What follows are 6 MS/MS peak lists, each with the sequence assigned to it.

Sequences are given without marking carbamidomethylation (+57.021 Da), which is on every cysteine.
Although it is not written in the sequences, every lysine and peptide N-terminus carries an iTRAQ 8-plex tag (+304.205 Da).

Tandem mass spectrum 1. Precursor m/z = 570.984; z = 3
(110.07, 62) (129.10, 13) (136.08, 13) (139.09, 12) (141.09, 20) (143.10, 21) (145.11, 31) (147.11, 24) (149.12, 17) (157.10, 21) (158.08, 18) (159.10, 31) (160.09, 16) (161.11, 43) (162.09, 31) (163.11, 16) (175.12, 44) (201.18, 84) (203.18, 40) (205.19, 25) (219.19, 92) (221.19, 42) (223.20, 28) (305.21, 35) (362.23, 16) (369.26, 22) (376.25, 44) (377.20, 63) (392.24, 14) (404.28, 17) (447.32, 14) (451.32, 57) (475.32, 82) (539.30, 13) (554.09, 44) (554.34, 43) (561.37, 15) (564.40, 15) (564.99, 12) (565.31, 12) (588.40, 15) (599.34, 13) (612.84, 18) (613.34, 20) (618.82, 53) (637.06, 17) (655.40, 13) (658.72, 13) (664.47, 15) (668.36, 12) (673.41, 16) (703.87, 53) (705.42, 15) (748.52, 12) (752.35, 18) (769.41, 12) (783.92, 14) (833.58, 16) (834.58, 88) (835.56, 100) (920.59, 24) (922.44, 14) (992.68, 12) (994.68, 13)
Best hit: AVPTVADTSSFRR (fairly confident)
Intensity explained: 20%
Backbone bonds with an ion: 5 of 12
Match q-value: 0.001
From protein: THIF-type NAD/FAD binding fold domain-containing protein (PTTT1_LOCUS38718, A0A8J9SER1)
Order taken from the database: P3-T4, V5-D7, T8-R12
Ion assignments: 175.12 = y1, 376.25 = b1, 377.20 = y6++, 447.32 = a2, 475.32 = b2, 564.99 = prec-H2O+++, 565.31 = prec-NH3+++, 618.82 = y11++, 655.40 = b4-H2O, 668.36 = y12++, 673.41 = b4, 922.44 = y8-NH3

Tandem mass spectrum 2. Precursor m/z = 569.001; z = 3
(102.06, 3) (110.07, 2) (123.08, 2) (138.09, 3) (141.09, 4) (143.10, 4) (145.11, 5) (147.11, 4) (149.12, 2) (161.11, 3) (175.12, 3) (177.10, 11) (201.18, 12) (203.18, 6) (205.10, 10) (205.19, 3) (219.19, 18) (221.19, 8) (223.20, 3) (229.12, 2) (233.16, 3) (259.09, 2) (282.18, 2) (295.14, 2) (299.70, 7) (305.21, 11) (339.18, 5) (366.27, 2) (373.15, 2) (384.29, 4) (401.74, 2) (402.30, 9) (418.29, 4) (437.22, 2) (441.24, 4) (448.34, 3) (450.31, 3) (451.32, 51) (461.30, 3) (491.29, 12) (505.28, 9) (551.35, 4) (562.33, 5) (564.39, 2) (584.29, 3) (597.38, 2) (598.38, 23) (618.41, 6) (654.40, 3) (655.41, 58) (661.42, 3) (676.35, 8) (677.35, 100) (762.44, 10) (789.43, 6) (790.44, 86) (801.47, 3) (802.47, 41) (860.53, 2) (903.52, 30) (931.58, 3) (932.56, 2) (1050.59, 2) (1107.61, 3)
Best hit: WADLIFGFK (confident)
Intensity explained: 71%
Backbone bonds with an ion: 8 of 8
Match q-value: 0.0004
From protein: BEACH domain-containing protein (PHATR_13399, B5Y3B8)
Order taken from the database: none
Ion assignments: 177.10 = internal FG-CO, 205.10 = internal FG, 229.12 = internal DL, 299.70 = y2++, 305.21 = tag ion, 401.74 = y4++, 451.32 = y1, 491.29 = b1, 562.33 = b2, 598.38 = y2, 655.41 = y3, 677.35 = b3, 762.44 = a4, 790.44 = b4, 802.47 = y4, 903.52 = b5, 1050.59 = b6, 1107.61 = b7

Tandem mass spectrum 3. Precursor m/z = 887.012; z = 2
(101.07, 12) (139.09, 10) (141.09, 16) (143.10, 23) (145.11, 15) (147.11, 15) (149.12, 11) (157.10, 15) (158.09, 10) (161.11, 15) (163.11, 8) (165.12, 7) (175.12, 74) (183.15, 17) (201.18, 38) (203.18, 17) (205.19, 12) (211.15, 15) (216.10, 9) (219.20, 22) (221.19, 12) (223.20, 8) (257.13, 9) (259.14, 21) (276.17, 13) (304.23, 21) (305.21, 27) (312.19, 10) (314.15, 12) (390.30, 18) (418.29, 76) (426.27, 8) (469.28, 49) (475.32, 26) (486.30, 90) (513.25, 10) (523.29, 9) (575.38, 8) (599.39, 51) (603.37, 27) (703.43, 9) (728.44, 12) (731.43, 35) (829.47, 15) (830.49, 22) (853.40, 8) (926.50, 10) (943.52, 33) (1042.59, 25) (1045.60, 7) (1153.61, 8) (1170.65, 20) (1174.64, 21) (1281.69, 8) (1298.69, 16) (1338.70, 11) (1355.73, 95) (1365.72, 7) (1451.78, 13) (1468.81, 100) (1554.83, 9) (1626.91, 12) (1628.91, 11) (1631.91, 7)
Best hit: LGQQVNTEIPLTR (confident)
Intensity explained: 64%
Backbone bonds with an ion: 11 of 12
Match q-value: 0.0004
From protein: Importin N-terminal domain-containing protein (PHATRDRAFT_26387, B7FVE6)
Order taken from the database: P10-L11
Ion assignments: 101.07 = Imm-Q, 158.09 = y1-NH3, 175.12 = y1, 183.15 = internal IP-CO, 211.15 = internal IP, 216.10 = internal NT, 259.14 = y2-NH3, 276.17 = y2, 312.19 = internal PLT, 314.15 = internal GQQ, 390.30 = a1, 418.29 = b1, 469.28 = y4-NH3, 475.32 = b2, 486.30 = y4, 575.38 = a3, 599.39 = y5, 603.37 = b3, 703.43 = a4, 728.44 = y6, 731.43 = b4, 829.47 = y7, 830.49 = b5, 926.50 = y8-NH3, 943.52 = y8, 1042.59 = y9, 1045.60 = b7, 1153.61 = y10-NH3, 1170.65 = y10, 1174.64 = b8, 1281.69 = y11-NH3, 1298.69 = y11, 1338.70 = y12-NH3, 1355.73 = y12

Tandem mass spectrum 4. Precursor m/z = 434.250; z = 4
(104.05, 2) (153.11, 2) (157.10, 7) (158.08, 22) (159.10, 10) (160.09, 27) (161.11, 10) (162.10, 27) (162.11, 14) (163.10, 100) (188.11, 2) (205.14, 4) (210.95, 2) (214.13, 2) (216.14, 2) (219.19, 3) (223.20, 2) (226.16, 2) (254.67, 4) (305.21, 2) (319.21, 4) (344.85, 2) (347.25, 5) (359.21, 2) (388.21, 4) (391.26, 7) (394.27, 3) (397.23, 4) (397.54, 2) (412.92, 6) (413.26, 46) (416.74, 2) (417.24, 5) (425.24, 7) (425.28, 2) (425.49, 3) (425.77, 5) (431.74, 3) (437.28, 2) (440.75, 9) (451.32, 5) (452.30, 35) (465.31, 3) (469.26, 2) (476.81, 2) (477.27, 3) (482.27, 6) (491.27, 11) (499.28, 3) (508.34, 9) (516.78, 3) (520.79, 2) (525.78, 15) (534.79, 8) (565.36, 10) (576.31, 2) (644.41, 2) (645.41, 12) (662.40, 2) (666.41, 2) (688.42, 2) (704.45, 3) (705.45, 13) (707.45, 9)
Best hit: RFGGASTSTGGK (confident)
Intensity explained: 17%
Backbone bonds with an ion: 7 of 11
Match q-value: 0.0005
From protein: Nascent polypeptide-associated complex subunit beta (PTTT1_LOCUS26078, A0A8J9X4J6)
Order taken from the database: R1-A5
Ion assignments: 226.16 = y1++, 254.67 = y2++, 305.21 = tag ion, 397.23 = b5++, 431.74 = b6-H2O++, 440.75 = b6++, 451.32 = y1, 482.27 = b7-H2O++, 491.27 = b7++, 508.34 = y2, 525.78 = b8-H2O++, 534.79 = b8++, 565.36 = y3, 576.31 = b9-H2O++, 666.41 = y4

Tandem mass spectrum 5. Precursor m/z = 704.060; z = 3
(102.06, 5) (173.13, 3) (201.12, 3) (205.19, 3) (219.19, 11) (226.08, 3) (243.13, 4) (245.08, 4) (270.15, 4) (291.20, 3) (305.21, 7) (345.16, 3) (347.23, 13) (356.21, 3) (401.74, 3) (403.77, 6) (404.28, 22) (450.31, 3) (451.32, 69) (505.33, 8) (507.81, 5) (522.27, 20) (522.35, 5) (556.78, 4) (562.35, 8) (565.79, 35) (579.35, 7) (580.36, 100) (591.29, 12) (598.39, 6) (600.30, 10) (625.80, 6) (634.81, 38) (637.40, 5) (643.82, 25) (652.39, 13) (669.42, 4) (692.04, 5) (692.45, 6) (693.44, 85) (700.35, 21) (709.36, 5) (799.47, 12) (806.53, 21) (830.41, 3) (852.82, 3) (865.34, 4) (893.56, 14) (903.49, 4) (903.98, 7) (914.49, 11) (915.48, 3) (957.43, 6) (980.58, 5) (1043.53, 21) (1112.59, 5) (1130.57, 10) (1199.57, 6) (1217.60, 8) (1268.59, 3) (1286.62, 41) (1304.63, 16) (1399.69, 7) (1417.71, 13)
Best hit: VTFFDESSSLLEK (confident)
Intensity explained: 64%
Backbone bonds with an ion: 12 of 12
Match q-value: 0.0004
From protein: Glucosidase 2 subunit beta (PHATR_54169, B5Y4U7)
Order taken from the database: none
Ion assignments: 102.06 = Imm-E, 173.13 = internal SL-CO, 201.12 = internal SL, 243.13 = internal LE, 305.21 = tag ion, 347.23 = y3++, 403.77 = y4++, 404.28 = b1, 451.32 = y1, 505.33 = b2, 562.35 = y2-H2O, 580.36 = y2, 652.39 = b3, 693.44 = y3, 799.47 = b4, 806.53 = y4, 893.56 = y5, 914.49 = b5, 980.58 = y6, 1043.53 = b6, 1130.57 = b7, 1199.57 = b8-H2O, 1217.60 = b8, 1286.62 = b9-H2O, 1304.63 = b9, 1399.69 = b10-H2O, 1417.71 = b10

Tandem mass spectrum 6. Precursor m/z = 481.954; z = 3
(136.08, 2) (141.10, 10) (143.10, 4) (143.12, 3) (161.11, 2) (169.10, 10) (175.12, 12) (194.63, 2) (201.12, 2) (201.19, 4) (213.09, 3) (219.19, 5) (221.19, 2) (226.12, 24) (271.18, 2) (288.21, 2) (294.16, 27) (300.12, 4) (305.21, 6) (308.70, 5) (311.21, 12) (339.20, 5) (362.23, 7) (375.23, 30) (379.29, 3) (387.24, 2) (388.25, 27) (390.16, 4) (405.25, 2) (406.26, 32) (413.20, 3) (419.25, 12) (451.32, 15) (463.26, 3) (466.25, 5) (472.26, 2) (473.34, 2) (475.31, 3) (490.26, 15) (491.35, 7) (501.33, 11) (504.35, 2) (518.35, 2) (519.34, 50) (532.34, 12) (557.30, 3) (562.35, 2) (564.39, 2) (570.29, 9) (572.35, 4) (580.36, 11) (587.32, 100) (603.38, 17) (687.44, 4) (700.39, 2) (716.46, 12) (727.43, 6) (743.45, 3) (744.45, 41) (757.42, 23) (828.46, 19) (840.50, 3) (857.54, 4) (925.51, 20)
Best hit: TIPAGIPDSLR (confident)
Intensity explained: 71%
Backbone bonds with an ion: 10 of 10
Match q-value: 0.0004
From protein: Uncharacterized protein (PTTT1_LOCUS42835, A0A8J9X8H9)
Order taken from the database: none
Ion assignments: 141.10 = internal PA-CO, 169.10 = internal PA, 175.12 = y1, 201.12 = internal SL, 213.09 = internal PD, 226.12 = internal PAG, 271.18 = y2-NH3, 288.21 = y2, 294.16 = y5++, 300.12 = internal PDS, 305.21 = tag ion, 339.20 = internal IPAG, 375.23 = y3, 406.26 = b1, 463.26 = y9++, 490.26 = y4, 491.35 = a2, 501.33 = b2-H2O, 519.34 = b2, 570.29 = y5-NH3, 587.32 = y5, 687.44 = b4, 700.39 = y6, 716.46 = a5, 744.45 = b5, 757.42 = y7, 828.46 = y8, 857.54 = b6, 925.51 = y9

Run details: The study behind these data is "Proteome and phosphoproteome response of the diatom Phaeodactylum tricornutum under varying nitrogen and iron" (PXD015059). The sample was obtained from Phaeodactylum tricornutum. Proteins were proteolysed with trypsin. Recorded on LTQ Orbitrap Velos.